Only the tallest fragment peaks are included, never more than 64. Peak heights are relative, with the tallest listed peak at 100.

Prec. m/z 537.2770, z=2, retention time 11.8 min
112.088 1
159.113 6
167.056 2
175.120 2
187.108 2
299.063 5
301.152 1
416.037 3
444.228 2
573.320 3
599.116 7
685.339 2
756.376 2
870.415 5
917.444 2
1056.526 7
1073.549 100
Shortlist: {"SVNAENQRR": 0.99}
PTMs: none | Molecular formula: C41H72N18O16 | Bonds covered: 4 of 8 | Species: Homo sapiens | Observed mass: 1072.539 Da
Assignments:
112.088 Imm-R-17
159.113 a2
175.120 y1
187.108 b2
301.152 b3
444.228 y7^2+
573.320 y4
685.339 y5-17
756.376 y6-17
870.415 y7-17
1073.549 parent

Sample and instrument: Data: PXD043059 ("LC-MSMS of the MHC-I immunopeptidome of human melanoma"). The sample was sourced from Homo sapiens. Sample conditions: extract: MHC class I immunoprecipitated peptides. Protease: none. Mass spectrometer used: orbitrap.